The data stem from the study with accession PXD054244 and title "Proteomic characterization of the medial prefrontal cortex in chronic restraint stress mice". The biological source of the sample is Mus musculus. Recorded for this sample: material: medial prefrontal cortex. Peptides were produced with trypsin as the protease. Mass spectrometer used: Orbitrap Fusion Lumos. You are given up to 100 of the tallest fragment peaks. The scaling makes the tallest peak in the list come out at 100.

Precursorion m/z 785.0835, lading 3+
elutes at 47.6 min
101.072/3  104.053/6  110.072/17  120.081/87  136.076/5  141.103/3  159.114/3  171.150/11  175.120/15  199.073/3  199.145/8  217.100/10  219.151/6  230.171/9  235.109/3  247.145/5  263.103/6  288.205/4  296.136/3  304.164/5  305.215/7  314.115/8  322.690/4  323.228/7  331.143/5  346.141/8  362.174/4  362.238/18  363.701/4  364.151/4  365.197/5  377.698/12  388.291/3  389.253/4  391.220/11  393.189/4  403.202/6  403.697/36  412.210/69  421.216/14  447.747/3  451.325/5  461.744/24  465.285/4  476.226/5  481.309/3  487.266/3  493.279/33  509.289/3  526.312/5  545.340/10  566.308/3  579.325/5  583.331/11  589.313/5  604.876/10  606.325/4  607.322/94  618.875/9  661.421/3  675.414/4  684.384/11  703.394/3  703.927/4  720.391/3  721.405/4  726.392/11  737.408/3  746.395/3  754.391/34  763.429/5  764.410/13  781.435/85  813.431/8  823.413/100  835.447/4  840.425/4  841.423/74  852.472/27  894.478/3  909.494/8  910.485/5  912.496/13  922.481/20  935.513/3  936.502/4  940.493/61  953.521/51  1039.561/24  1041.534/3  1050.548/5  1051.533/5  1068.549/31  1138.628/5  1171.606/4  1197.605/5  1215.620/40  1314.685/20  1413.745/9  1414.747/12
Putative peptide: [+304.2071]-GMNFSVVVFDTAPTGHTLR (99%)
Modified residues: a TMTpro tag on the N-terminus | Calculated mass: 2352.2221 Da | Share of listed intensity explained: 76% | Bonds covered: 18 of 18 | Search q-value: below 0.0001 | Source protein: ATPase GET3 (Get3, O54984) | Position in protein: 157-175 | Organism: Mus musculus | Neutral mass: 2352.229 Da | Stretches of unproven order: none
Peaks accounted for:
m/z 104.053: immonium M
m/z 110.072: immonium H
m/z 120.081: immonium F
m/z 171.150: int(VV-CO)
m/z 175.120: y1
m/z 199.145: int(VV)
m/z 217.100: int(FS-H2O)
m/z 219.151: int(VF-CO)
m/z 235.109: int(FS)
m/z 247.145: int(VF)
m/z 263.103: int(FD)
m/z 288.205: y2
m/z 296.136: int(TGH)
m/z 305.215: tag ion
m/z 346.141: int(FDT-H2O)
m/z 362.174: int(VFD)
m/z 362.238: b1
m/z 364.151: int(FDT)
m/z 389.253: y3
m/z 391.220: y7(2+)
m/z 393.189: int(PTGH)
m/z 465.285: a2
m/z 493.279: b2
m/z 509.289: y4-NH3
m/z 526.312: y4
m/z 566.308: y5-NH3
m/z 579.325: a3
m/z 583.331: y5
m/z 589.313: b3-H2O
m/z 607.322: b3
m/z 684.384: y6
m/z 726.392: a4
m/z 754.391: b4
m/z 763.429: y7-H2O
m/z 764.410: y7-NH3
m/z 781.435: y7
m/z 813.431: a5
m/z 823.413: b5-H2O
m/z 835.447: y8-NH3
m/z 841.423: b5
m/z 852.472: y8
m/z 912.496: a6
m/z 922.481: b6-H2O
m/z 935.513: y9-H2O
m/z 936.502: y9-NH3
m/z 940.493: b6
m/z 953.521: y9
m/z 1039.561: b7
m/z 1068.549: y10
m/z 1138.628: b8
m/z 1197.605: y11-H2O
m/z 1215.620: y11
m/z 1314.685: y12
m/z 1413.745: y13
m/z 1414.747: y13+i